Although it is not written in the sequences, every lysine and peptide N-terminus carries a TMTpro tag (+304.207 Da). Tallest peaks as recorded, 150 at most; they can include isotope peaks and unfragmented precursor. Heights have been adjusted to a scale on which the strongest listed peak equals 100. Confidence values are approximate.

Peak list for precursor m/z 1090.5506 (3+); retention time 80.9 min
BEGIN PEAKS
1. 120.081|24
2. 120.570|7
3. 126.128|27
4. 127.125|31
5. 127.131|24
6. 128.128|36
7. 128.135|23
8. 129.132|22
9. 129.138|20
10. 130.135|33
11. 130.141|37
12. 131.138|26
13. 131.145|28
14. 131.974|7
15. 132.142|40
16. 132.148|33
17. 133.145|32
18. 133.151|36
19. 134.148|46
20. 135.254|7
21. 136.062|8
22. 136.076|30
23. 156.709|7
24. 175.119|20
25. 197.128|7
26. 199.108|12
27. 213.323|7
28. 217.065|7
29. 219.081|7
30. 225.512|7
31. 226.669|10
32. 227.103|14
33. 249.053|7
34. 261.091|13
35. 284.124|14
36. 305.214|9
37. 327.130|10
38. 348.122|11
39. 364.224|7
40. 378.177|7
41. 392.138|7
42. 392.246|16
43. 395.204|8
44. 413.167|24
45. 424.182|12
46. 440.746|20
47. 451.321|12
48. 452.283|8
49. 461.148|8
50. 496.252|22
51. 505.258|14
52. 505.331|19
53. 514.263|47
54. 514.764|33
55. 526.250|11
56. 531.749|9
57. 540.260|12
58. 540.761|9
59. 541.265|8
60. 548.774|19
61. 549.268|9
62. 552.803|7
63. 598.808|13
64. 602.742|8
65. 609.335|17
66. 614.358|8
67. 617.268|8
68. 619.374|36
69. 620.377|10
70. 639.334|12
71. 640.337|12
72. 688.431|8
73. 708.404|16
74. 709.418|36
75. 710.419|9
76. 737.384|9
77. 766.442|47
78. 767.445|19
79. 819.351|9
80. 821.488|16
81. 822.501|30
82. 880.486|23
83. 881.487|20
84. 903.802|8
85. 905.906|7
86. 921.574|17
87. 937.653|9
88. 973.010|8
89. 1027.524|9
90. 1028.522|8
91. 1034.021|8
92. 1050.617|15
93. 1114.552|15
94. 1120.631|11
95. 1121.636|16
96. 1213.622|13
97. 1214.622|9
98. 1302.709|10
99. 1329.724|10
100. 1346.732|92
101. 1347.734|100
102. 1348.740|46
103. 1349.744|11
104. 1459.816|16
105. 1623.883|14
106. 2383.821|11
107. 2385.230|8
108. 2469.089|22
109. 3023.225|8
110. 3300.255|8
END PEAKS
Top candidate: SLNFNM(ox)SVSSMEYIPEGEILVITYGR
Estimated confidence: almost certain, 99%
Mods: oxidation on M6
Elemental formula: C139[13C]7H230N32[15N]2O46S2
Theoretical neutral mass: 3268.6320 Da
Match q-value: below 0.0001
Peak identities: 175.119 is y1 +R, 395.204 is y3 +YG, 496.252 is y4 +T, 609.335 is y5 +I, 708.404 is y6 +V, 821.488 is y7 +L, 1120.631 is y10 +GEI, 1346.732 is y12 +PE, 1459.816 is y13 +I, 392.246 is b1 +S, 505.331 is b2 +L, 619.374 is b3 +N, 766.442 is b4 +F, 880.486 is b5 +N, 1027.524 is b6 +M(ox), 1114.552 is b7 +S, 1213.622 is b8 +V, 378.177 is y3-NH3, 284.124 is int. PEG, 348.122 is int. SME, 413.167 is int. PEGE, 526.250 is int. PEGEI, 639.334 is int. PEGEIL, 120.081 is immonium F, 136.076 is immonium Y, 305.214 is intact tag, 126.128 is reporter, 127.125 is reporter, 127.131 is reporter, 128.128 is reporter, 128.135 is reporter, 129.132 is reporter, 129.138 is reporter, 130.135 is reporter, 130.141 is reporter, 131.138 is reporter, 131.145 is reporter, 132.142 is reporter, 132.148 is reporter, 133.145 is reporter, 133.151 is reporter, 134.148 is reporter, 620.377 is b3 isotope, 767.445 is b4 isotope, 881.487 is b5 isotope, 1028.522 is b6 isotope, 1214.622 is b8 isotope, 1347.734 is y12 isotope, 1348.740 is y12 2nd isotope, 1349.744 is y12 3rd isotope

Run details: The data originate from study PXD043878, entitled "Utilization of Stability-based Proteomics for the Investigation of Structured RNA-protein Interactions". The sample was prepared from Homo sapiens. Conditions of this sample: strain: LNCaP; material: nuclear lysate. The digesting enzyme was trypsin. Tandem mass spectra were obtained on Orbitrap Exploris 480 by means of HCD fragmentation.